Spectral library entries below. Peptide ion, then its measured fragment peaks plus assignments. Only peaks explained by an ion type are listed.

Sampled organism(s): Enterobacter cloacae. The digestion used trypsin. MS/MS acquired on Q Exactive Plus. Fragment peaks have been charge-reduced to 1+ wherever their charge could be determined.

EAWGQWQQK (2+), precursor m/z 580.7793
84.045 16 imm(E-H2O)
84.082 33 imm(K-NH3)
101.072 17 imm(Q)
102.055 12 a1
129.103 38 y1-H2O
130.087 18 y1-NH3
147.113 36 y1
159.092 100 imm(W)
173.092 21 a2
183.077 10 b2-H2O
201.087 9 b2
258.146 21 y2-NH3
275.172 10 y2
372.165 10 int. WGQ
386.205 11 y3-NH3
589.312 34 y4
700.346 17 y5-NH3
717.374 9 y5
757.365 16 y6-NH3
774.390 60 y6
960.471 18 y7
Estimated confidence: secure, 99%